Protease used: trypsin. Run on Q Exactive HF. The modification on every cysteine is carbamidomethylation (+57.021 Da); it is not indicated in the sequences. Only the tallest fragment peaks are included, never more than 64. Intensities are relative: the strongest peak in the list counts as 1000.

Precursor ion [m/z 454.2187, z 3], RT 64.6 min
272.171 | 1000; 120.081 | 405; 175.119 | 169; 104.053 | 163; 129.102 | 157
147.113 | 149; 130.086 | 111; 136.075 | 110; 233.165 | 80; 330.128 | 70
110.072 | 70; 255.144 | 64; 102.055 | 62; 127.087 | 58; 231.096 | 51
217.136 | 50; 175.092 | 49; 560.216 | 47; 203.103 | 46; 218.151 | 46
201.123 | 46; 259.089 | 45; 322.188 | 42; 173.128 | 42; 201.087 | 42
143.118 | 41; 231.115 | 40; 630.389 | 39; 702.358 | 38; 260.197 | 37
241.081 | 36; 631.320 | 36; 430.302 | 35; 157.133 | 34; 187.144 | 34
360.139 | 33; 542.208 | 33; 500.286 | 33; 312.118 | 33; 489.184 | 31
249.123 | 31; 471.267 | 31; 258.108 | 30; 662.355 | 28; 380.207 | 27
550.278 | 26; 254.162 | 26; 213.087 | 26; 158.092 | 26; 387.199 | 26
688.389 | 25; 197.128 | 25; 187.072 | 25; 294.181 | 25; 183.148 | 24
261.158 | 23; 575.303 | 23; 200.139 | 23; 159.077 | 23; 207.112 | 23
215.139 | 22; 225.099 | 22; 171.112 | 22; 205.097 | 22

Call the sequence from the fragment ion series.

Taking the precursor at m/z 454.2187 with its charge of 3+, we get a neutral mass of 1359.634 Da.

Here is the y series, read from the C-terminus and starting from water plus a proton (19.018):
y1 175.119: +156.101 = R
y2 272.171: +97.052 = P
y3 387.199: +115.028 = D
y4 500.286: +113.087 = L/I
y5 631.320: +131.034 = M
y6 702.358: +71.038 = A
From the end of the y ladder to the whole peptide (MH+): 658.28 = residues not identified by this step

Reading the b ions from the N-terminus, with a proton (1.007) as the start:
b2 231.096: +230.089 = perhaps E + T (order unknown)
b3 360.139: +129.043 = E
b4 489.184: +129.045 = E
b5 560.216: +71.032 = A

Given the precursor mass, the b ion at 560.216 and the y ion at 702.358 break bonds that are 99.07 apart: V

Result: [230.089 Da]EEAVAMLDPR, incomplete where a mass is shown. L is written for L/I.

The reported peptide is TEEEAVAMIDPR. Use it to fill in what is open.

- TE: calculated 230.090, observed 230.089
Whole peptide: calculated 1359.634 Da, measured 1359.634.

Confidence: very strong, 99%
Ion assignments: 175.119 (y1), 272.171 (y2), 387.199 (y3), 500.286 (y4), 631.320 (y5), 702.358 (y6), 231.096 (b2), 360.139 (b3), 489.184 (b4), 560.216 (b5), 158.092 (y1-NH3), 254.162 (y2-H2O), 255.144 (y2-NH3), 213.087 (b2-H2O), 542.208 (b5-H2O), 203.103 (a2), 143.118 (int. AV-CO), 171.112 (int. AV), 201.087 (int. EA), 312.118 (int. EEA-H2O), 330.128 (int. EEA), 102.055 (E immonium), 104.053 (M immonium)